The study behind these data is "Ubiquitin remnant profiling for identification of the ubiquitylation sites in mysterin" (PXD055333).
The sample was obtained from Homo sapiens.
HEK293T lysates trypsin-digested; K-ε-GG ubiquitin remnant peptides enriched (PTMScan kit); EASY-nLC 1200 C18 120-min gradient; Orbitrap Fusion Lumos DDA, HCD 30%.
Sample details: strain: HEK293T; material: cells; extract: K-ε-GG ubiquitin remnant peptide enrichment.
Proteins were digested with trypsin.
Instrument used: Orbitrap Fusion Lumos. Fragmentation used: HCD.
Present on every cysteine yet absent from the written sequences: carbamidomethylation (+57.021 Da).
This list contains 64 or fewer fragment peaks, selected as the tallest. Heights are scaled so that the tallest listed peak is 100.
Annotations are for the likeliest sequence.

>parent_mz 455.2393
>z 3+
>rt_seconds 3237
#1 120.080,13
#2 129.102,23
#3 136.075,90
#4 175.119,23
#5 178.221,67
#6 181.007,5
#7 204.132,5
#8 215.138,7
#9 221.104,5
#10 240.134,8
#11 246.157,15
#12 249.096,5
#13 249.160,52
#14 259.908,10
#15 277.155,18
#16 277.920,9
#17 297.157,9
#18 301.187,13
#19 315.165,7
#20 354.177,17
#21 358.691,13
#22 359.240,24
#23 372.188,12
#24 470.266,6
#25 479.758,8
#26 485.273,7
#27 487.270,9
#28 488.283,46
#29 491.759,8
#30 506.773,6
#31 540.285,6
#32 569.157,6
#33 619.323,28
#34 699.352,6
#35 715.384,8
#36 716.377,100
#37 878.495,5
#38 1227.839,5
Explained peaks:
  716.377 y6
  136.075 imm(Y)
  249.160 a2
  488.283 y4
  619.323 y5
  359.240 y3
  175.119 y1
  277.155 b2
  354.177 internal EK[GG]-H2O
  246.157 y2
  358.691 y6(2+)
  372.188 internal EK[GG]
  479.758 y7(2+)
  485.273 internal LEK[GG]
  470.266 y4-H2O
  699.352 y6-NH3
Peptide: YLEK[GG]PMEIAR
Assignment confidence: confident, 99%
Next best: n/a
Chemical formula: C60H98N16O18S | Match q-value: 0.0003 | Source protein: Signal transducer and activator of transcription 3 (STAT3, P40763) | Order taken from the database: Y1-L2